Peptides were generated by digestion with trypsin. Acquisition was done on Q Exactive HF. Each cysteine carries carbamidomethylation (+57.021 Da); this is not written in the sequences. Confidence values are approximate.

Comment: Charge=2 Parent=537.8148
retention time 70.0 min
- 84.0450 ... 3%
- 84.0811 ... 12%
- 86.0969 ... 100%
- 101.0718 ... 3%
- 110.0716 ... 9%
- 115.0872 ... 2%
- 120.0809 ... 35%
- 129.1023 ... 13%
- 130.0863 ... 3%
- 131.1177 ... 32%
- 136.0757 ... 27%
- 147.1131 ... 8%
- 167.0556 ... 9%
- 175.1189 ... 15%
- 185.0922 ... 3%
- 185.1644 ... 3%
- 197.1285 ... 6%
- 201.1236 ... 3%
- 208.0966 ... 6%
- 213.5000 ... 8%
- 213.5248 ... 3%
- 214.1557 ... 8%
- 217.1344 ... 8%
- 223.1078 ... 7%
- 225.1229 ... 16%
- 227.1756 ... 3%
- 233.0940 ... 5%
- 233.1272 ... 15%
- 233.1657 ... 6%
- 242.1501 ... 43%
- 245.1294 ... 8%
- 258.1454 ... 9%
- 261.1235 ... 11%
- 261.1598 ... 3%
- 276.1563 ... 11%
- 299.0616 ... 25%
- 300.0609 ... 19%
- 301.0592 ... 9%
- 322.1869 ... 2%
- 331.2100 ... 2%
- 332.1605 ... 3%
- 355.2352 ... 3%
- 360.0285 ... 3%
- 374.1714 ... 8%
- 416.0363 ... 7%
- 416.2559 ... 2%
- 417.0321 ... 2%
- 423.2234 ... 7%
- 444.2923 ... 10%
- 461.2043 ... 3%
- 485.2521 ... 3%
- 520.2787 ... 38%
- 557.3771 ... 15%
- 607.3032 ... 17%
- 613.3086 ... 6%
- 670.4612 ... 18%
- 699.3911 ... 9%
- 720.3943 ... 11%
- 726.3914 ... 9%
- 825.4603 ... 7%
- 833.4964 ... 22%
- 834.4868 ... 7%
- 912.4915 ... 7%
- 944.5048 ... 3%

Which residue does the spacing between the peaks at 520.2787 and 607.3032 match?
Between the peaks lies a gap of 87.0245, matching serine (S), for which the residue mass is 87.0320.

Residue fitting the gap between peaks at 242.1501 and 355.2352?
They sit 113.0851 apart, and that matches leucine or isoleucine (L/I) (residue mass 113.0841).

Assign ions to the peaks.
- y1, 147.1131
- y2, 276.1563
- y3, 423.2234
- y4, 520.2787
- y5, 607.3032
- y6, 720.3943
- b2, 242.1501
- b3, 355.2352
- y1-H2O, 129.1023
- y1-NH3, 130.0863
- y2-H2O, 258.1454
- y8-NH3, 944.5048
- b2-NH3, 225.1229
- a2, 214.1557
- internal SP, 185.0922
- internal LS, 201.1236
- internal PF-CO, 217.1344
- internal LL, 227.1756
- internal PF, 245.1294
- internal SPF, 332.1605
- internal PFE, 374.1714
- internal SPFE, 461.2043
- immonium E-H2O, 84.0450
- immonium K-NH3, 84.0811
- immonium L/I, 86.0969
- immonium Q, 101.0718
- immonium F, 120.0809

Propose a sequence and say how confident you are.
LQLLSPFEK (prob. 0.99)